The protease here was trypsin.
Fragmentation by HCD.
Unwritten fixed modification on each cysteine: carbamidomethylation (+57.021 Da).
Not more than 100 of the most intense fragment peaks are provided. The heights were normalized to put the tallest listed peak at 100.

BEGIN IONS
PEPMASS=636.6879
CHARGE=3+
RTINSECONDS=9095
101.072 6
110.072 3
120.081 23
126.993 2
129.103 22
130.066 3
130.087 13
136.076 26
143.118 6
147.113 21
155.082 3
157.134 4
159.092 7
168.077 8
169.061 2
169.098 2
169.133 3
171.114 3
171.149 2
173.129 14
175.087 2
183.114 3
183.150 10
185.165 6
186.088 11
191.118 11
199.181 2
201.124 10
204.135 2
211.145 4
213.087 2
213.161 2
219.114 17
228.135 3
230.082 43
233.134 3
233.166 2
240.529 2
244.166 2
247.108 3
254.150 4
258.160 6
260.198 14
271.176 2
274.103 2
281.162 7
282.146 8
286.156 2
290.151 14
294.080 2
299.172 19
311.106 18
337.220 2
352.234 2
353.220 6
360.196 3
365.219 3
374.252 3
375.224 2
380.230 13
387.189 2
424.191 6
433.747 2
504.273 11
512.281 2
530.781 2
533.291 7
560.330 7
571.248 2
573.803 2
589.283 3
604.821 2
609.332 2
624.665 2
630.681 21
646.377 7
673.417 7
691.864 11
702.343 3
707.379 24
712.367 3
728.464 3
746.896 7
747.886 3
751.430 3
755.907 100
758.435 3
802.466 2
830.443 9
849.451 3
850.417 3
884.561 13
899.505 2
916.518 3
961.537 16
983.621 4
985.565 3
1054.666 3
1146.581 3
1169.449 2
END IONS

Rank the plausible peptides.
QGIVPPGLTENELWRAK (99%)

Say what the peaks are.
755.91 y13²⁺; 707.38 y12²⁺; 129.10 y1-H2O; 147.11 y1; 630.68 p-H2O³⁺; 299.17 b3; 130.09 y1-NH3; 380.23 b4-H2O; 186.09 b2; 201.12 y2-NH3; 168.08 b2-H2O; 282.15 b3-NH3; 746.90 y13-H2O²⁺; 560.33 y4; 673.42 y5; 281.16 b3-H2O; 159.09 W immonium; 185.17 internal IV-CO; 101.07 a1; 143.12 internal GI-CO; 1146.58 y9; 374.25 y3; 155.08 internal PG; 365.22 internal PPGL; 171.11 internal GI; 271.18 a3; 573.80 y9²⁺; 213.16 internal IV; 802.47 y6; 169.06 b2-NH3

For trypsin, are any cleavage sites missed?
Count: 1. Location: after R15.

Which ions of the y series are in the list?
y1, y3, y4, y5, y6, y9, y12 and y13.